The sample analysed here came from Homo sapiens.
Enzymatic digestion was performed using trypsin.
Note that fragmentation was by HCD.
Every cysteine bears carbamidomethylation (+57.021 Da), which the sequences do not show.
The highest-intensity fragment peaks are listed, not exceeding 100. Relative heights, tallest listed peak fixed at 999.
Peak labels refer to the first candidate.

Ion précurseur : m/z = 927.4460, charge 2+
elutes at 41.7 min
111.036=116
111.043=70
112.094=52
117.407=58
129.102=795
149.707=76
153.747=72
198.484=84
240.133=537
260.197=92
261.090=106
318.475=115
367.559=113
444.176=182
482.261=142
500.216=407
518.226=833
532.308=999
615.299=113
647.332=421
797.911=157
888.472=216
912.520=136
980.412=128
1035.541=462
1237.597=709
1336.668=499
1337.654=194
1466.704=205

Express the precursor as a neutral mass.
1852.877 Da. Working: subtract the proton mass 1.00728 from the m/z, then multiply by 2.

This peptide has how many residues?
Number of residues: 16.

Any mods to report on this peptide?
No, nothing to report.

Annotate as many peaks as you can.
260.197 [y2] | 532.308 [y5] | 647.332 [y6] | 888.472 [y8] | 1035.541 [y9] | 1237.597 [y11] | 1336.668 [y12] | 261.090 [b2] | 518.226 [b4] | 129.102 [y1-H2O] | 500.216 [b4-H2O]

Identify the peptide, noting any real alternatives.
  MEKEVSDFIQDSGQIK, confident